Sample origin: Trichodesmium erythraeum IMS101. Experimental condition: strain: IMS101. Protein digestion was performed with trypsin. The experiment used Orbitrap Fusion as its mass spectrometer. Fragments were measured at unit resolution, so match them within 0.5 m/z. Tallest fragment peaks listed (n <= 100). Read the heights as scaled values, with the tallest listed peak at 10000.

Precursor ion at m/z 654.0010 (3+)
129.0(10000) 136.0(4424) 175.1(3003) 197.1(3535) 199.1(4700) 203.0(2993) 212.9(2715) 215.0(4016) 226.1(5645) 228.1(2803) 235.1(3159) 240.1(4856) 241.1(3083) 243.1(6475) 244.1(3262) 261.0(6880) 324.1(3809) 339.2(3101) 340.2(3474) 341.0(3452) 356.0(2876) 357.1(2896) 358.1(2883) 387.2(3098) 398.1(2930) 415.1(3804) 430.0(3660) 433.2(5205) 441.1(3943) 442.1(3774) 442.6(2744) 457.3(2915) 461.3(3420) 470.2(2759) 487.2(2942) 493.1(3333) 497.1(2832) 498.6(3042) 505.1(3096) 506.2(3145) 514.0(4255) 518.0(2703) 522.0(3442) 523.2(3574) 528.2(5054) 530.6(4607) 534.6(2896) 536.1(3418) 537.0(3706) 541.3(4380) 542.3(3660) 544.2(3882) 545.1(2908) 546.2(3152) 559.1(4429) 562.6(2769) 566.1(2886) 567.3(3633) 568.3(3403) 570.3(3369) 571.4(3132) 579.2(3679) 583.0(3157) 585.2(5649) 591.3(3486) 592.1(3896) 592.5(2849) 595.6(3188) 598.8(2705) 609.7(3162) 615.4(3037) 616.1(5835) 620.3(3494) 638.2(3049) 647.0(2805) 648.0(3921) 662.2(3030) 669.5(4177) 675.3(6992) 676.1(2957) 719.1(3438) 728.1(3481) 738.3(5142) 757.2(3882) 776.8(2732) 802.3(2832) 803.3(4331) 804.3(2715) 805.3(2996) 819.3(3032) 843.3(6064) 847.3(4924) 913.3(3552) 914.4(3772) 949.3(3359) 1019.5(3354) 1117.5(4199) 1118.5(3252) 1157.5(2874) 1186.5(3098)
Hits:
1) KDLEEEVVSQKIEGDNK, very strong, 99%
Modified residues: none
Theoretical neutral mass: 1958.9797 Da
Mass error: +0.8 ppm
Bond coverage: 7 of 16
Taxon: Trichodesmium erythraeum
Peak annotations: 129.0: y1-H2O; 261.0: y2; 357.1: b3; 433.2: y4; 457.3: y8-H2O++; 579.2: b10++; 648.0: prec-H2O+++; 675.3: y6; 676.1: y6 isotope; 738.3: y13++; 802.3: y14++; 803.3: y7; 804.3: y7 isotope; 843.3: b7; 1117.5: y10; 1118.5: y10 isotope; 1157.5: b10